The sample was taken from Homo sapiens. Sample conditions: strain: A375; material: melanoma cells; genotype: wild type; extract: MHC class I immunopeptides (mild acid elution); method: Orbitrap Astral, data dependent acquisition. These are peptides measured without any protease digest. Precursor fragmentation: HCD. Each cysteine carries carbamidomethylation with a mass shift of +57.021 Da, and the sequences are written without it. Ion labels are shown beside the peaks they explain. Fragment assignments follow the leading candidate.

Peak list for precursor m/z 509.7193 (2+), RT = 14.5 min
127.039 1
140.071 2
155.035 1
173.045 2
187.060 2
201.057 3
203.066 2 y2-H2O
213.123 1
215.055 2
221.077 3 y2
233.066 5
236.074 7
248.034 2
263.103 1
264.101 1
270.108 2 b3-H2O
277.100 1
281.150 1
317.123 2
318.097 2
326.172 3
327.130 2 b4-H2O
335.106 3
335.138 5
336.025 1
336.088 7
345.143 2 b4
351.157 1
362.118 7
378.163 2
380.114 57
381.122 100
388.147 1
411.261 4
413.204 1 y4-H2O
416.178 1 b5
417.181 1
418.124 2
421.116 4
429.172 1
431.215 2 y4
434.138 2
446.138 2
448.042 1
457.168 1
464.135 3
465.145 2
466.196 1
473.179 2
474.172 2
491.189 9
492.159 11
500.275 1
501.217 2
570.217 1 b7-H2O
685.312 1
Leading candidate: [+42.0106]-ASSGAGDPLDS (confidence 90%)
Mods: acetylation on the N-terminus; Formula: C40H63N11O20; Precursor error: -1.0 ppm; Intensity explained: 5%; Cleavages seen: 4 of 10; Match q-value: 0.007; Protein match: Cytochrome c oxidase assembly factor 3 homolog, mitochondrial (COA3, Q9Y2R0); Position in protein: 2-12; Neutral mass: 1017.424 Da; Residues the ladder does not order: A1-G4, G6-D7, P8-L9, D10-S11